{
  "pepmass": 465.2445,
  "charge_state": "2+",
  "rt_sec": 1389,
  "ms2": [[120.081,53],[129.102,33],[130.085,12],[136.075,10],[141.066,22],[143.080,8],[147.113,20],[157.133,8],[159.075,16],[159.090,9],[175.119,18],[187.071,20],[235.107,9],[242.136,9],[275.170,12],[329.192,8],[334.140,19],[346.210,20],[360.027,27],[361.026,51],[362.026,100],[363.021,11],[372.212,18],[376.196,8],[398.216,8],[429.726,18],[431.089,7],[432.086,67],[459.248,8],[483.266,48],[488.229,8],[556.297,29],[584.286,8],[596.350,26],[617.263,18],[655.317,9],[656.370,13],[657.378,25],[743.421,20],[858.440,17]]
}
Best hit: ADFLHAQK
Assignment confidence: high
Also possible: none
Modifications: none; Calculated monoisotopic mass: 928.4767 Da; Matched intensity: 45%; Bonds covered: 7 of 7; Precursor neutral mass: 928.474 Da; Order taken from the database: none
Explained peaks: 120.081 imm. F, 129.102 y1-18, 130.085 y1-17, 147.113 y1, 159.075 a2, 187.071 b2, 242.136 y4^2+, 275.170 y2, 334.140 b3, 346.210 y3, 372.212 y6^2+, 398.216 int. FLH, 429.726 y7^2+, 483.266 y4, 584.286 b5, 596.350 y5, 655.317 b6, 743.421 y6, 858.440 y7

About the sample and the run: The enzyme used for digestion was trypsin. Fragmentation was carried out by HCD, with LTQ Orbitrap Elite as the instrument.